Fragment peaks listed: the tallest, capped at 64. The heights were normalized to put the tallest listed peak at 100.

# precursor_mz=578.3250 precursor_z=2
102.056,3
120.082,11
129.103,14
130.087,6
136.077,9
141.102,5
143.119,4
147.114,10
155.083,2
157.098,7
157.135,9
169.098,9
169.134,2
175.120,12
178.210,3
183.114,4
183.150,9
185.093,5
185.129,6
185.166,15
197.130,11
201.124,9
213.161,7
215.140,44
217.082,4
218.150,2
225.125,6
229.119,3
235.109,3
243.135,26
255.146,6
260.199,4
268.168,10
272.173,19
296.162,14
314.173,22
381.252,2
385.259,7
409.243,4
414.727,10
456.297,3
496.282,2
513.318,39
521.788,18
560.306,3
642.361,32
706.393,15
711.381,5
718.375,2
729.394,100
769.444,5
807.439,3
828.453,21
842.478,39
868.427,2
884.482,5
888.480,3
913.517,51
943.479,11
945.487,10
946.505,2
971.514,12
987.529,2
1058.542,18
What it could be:
#1 ELALSEGALPR	99%
Elemental formula: C50H86N14O17
Calculated mass: 1154.6295 Da
Precursor error: +5.1 ppm
Backbone bonds with an ion: 9 of 10
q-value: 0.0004
Cleavage: one end was not made by the enzyme
Stretches of unproven order: E1-L2
Assigned peaks:
- a1, 102.06
- internal LA-28, 157.14
- y1, 175.12
- internal LS-18, 183.11
- internal LA, 185.13
- internal LS, 201.12
- a2, 215.14
- internal SE, 217.08
- b2-18, 225.13
- b2, 243.14
- y2-17, 255.15
- y2, 272.17
- b3-18, 296.16
- b3, 314.17
- y3, 385.26
- b4-18, 409.24
- y4, 456.30
- b5-18, 496.28
- y5, 513.32
- y6, 642.36
- y7-18, 711.38
- y7, 729.39
- y8, 842.48
- b9, 884.48
- y9, 913.52

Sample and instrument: Sample conditions: run type: standard; material: synthetic tryptic peptide pool. Spectra from Orbitrap Fusion ETD, fragmentation method HCD. Sample: chemically synthesised peptides.